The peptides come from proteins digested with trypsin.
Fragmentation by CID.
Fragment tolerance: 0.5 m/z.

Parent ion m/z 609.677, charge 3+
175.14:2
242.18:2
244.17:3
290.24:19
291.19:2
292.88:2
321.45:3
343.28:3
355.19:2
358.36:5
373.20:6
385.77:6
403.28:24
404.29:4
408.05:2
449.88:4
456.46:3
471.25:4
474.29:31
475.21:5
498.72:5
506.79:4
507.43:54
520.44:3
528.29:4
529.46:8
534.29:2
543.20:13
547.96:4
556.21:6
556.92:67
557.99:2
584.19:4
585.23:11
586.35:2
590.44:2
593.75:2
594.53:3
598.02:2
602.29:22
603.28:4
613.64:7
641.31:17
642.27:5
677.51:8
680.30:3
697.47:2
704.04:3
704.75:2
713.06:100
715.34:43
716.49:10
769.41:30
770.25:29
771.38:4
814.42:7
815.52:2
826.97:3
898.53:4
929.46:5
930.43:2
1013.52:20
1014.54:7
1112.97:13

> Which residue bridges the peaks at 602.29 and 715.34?
Here the gap is 113.05, a match for leucine or isoleucine (L/I) with its residue mass of 113.08.

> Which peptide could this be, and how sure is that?
(tmt)-LQGLEQDVLQAIDR [0.99]

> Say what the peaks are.
b11(2+) at 713.06; b8(2+) at 556.92; b7(2+) at 507.43; y6 at 715.34; y4 at 474.29; b12(2+) at 769.41; y3 at 403.28; y5 at 602.29; b7 at 1013.52; y2 at 290.24; b4 at 641.31; y6+i at 716.49; y9(2+) at 529.46; b10(2+) at 677.51; y7 at 814.42; b7+i at 1014.54; y4+i at 475.21; y6(2+) at 358.36; b4+i at 642.27; y8 at 929.46; y5+i at 603.28; b6 at 898.53; b2 at 471.25; b3 at 528.29; y5-18 at 584.19; y3+i at 404.29; b1 at 343.28; b13(2+) at 826.97; y8+i at 930.43; y7+i at 815.52; y10(2+) at 593.75; y1 at 175.14

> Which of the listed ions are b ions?
b1, b2, b3, b4, b6, b7, b8, b10, b11, b12 and b13.

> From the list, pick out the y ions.
y1, y2, y3, y4, y5, y6, y7, y8, y9 and y10.

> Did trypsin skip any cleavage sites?
No site was missed.